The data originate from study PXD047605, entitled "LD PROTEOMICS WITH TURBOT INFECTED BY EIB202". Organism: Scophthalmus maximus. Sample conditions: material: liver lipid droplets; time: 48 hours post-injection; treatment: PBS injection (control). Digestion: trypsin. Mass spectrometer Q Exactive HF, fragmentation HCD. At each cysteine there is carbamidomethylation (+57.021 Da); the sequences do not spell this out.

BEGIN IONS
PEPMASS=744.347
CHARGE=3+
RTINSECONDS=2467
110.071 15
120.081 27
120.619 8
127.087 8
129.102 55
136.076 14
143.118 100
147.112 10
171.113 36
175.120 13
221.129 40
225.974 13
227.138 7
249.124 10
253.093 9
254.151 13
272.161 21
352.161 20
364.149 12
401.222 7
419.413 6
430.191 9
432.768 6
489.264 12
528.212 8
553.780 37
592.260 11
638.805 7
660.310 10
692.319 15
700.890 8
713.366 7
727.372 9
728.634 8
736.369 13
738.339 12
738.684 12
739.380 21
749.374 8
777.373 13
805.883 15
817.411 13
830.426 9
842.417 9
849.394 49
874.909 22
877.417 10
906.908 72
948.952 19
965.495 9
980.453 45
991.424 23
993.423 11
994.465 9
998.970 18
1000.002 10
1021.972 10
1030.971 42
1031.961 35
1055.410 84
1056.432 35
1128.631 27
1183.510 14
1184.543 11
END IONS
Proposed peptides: {"GITFDSGGISLKPSSSM(ox)DEMR": 0.60, "GITFDSGGISLKPSSSMDEM(ox)R": 0.40}
Protein match: Cytosol aminopeptidase (lap3, A0A8D3E9H4); Residues: 283-303; Protein's organism: Scophthalmus maximus
Assignments under the best match: [(175.120, "y1"), (1055.410, "y9"), (528.212, "y9²⁺"), (1183.510, "y10"), (592.260, "y10²⁺"), (692.319, "y12²⁺"), (777.373, "y14²⁺"), (805.883, "y15²⁺"), (849.394, "y16²⁺"), (906.908, "y17²⁺"), (980.453, "y18²⁺"), (1030.971, "y19²⁺"), (171.113, "b2"), (272.161, "b3"), (991.424, "y9-CH4SO"), (874.909, "y17-CH4SO²⁺"), (998.970, "y19-CH4SO²⁺"), (1021.972, "y19-H2O²⁺"), (254.151, "b3-H2O"), (401.222, "b4-H2O"), (660.310, "b7-H2O"), (143.118, "a2"), (738.339, "p-H2O³⁺"), (738.684, "p-NH3³⁺"), (221.129, "internal TF-CO"), (249.124, "internal TF"), (364.149, "internal TFD"), (120.081, "F immonium")]